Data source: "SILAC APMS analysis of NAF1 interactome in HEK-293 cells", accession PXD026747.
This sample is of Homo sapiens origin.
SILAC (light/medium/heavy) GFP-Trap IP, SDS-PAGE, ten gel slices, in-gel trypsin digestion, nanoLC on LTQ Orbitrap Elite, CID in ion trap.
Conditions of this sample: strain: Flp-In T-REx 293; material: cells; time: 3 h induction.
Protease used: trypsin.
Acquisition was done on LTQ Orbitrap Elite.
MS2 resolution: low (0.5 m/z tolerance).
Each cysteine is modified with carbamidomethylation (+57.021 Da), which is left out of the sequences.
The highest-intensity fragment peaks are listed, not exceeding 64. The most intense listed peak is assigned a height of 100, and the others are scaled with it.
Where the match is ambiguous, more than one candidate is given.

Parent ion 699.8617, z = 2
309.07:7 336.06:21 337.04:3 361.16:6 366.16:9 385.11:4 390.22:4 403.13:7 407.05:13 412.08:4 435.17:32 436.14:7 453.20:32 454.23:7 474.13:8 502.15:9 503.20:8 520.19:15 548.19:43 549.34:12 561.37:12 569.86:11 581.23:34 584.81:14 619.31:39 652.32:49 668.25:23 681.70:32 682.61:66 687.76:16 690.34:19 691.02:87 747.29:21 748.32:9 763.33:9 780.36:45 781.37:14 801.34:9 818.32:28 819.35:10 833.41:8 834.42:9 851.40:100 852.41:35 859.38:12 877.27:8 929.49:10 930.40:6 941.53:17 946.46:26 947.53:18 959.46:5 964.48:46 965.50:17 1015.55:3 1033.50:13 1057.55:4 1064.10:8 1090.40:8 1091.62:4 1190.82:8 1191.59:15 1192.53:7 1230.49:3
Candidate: GYDVIAQAQSGTGK[Label:2H(4)]
Probability: 99%
Mods: a SILAC label on K14
Elemental formula: C59H91[2H]4N17O22
Monoisotopic mass: 1397.7089 Da
Share of listed intensity explained: 70%
Cleavages seen: 10 of 13
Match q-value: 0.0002
Neutral mass: 1397.709 Da
Assigned peaks:
309.07,y3
336.06,b3
366.16,y4
407.05,a4
435.17,b4
453.20,y5
454.23,y5 isotope
520.19,a5
548.19,b5
549.34,b5 isotope
581.23,y6
619.31,b6
652.32,y7
691.02,precursor-H2O++
747.29,b7
748.32,b7 isotope
763.33,y8-NH3
780.36,y8
781.37,y8 isotope
801.34,b8-NH3
818.32,b8
819.35,b8 isotope
833.41,y9-H2O
834.42,y9-NH3
851.40,y9
852.41,y9 isotope
946.46,b9 or y10-H2O
964.48,y10
965.50,y10 isotope
1015.55,b10-H2O
1033.50,b10
1090.40,b11
1191.59,b12
1192.53,b12 isotope
1230.49,b13-H2O